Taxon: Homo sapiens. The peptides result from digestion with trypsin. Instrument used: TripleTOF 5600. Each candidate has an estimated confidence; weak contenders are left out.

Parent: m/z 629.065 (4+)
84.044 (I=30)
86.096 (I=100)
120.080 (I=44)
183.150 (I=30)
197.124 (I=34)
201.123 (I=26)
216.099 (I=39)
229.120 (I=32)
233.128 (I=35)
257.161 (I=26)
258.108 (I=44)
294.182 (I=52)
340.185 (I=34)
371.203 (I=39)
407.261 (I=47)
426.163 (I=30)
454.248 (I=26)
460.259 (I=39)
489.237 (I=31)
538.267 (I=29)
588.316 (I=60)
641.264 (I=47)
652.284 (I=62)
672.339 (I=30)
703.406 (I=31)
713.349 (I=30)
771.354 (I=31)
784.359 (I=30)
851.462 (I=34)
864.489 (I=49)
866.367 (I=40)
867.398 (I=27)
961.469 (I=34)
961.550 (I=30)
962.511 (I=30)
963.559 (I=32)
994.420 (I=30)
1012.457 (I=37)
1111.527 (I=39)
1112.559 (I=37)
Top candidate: TNFDYLQEVPILTLDVNEDFK (prob. 60%)
Annotated peaks: 84.044 is immonium E-H2O, 86.096 is immonium L/I, 120.080 is immonium F, 216.099 is b2, 294.182 is y2, 426.163 is int(FDY), 641.264 is b5, 652.284 is y5, 961.469 is y8-H2O, 994.420 is b8-NH3